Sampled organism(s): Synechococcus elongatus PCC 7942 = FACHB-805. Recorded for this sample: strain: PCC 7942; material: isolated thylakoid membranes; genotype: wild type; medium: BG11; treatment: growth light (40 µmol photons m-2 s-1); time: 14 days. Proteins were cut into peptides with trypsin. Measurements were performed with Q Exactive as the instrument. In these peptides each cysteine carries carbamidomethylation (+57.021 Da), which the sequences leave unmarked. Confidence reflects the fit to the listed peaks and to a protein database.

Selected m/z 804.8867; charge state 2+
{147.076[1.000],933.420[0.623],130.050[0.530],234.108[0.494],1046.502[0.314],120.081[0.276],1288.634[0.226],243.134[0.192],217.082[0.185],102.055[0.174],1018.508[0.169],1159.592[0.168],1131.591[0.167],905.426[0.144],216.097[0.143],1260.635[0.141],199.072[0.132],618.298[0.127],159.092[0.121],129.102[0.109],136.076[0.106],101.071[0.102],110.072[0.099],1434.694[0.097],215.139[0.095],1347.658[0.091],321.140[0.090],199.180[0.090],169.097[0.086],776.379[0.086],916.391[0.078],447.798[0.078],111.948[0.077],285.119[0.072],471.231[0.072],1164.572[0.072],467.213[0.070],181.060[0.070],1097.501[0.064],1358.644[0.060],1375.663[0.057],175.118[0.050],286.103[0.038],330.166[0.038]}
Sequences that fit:
* RGEQFWEILESSQ [99%]
Modified residues: none
Chemical formula: C71H105N19O24
Monoisotopic mass: 1607.7580 Da
Error: +0.5 ppm
Explained intensity: 81%
Bond coverage: 8 of 12
Precursor neutral mass: 1607.759 Da
Stretches of unproven order: R1-Q4, W6-E7
Annotation: y1 (147.076), y2 (234.108), y3 (321.140), b4 (471.231), b5 (618.298), b7 (933.420), b7 2+ (467.213), b8 (1046.502), b9 (1159.592), b10 (1288.634), b11 (1375.663), y1-NH3 (130.050), y2-H2O (216.097), y2-NH3 (217.082), b7-NH3 (916.391), b11-NH3 (1358.644), a7 (905.426), a8 (1018.508), a9 (1131.591), a10 (1260.635), int(EI-CO) (215.139), int(EI) (243.134), int(LES) (330.166), imm. Q (101.071), imm. E (102.055), imm. F (120.081), imm. W (159.092)